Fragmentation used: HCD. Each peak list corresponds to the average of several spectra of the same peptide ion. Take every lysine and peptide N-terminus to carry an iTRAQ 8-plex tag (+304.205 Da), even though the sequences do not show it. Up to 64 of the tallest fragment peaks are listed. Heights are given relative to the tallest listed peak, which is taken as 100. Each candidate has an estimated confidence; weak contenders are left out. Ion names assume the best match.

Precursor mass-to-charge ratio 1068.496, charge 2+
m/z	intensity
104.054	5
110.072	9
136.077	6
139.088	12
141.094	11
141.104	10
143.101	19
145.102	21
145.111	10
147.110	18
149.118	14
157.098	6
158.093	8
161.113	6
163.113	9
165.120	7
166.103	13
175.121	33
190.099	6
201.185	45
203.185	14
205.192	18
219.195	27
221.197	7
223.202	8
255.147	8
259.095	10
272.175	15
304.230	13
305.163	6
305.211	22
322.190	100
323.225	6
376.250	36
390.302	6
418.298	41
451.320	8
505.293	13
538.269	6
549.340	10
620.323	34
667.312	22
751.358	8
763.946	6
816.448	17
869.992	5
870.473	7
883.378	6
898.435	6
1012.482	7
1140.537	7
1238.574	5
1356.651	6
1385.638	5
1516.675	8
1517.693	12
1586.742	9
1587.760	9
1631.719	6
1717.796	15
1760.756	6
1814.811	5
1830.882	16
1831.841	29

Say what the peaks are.
imm(M) 104.054
y1-17 158.093
y1 175.121
y2-17 305.163
tag ion 305.211
y2 322.190
b1 376.250
b2 505.293
y4 538.269
b3 620.323
y5 667.312
b4 751.358
y7 883.378
b5 898.435
b6 1012.482
b7 1140.537
y10 1238.574
y11 1385.638
y12 1516.675
y12 isotope 1517.693
y13 1631.719
y14 1760.756
b13 1814.811

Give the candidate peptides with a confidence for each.
AEDMFNQLTDETDFR, confident

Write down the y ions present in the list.
y1, y2, y4, y5, y7, y10, y11, y12, y13 and y14.

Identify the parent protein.
Lipopolysaccharide assembly protein B (lapB, P0AB58), residues 126 to 140.

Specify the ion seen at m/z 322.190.
Ion y2 is the peak at m/z 322.190: the last 2 residues (FR), charge 1+.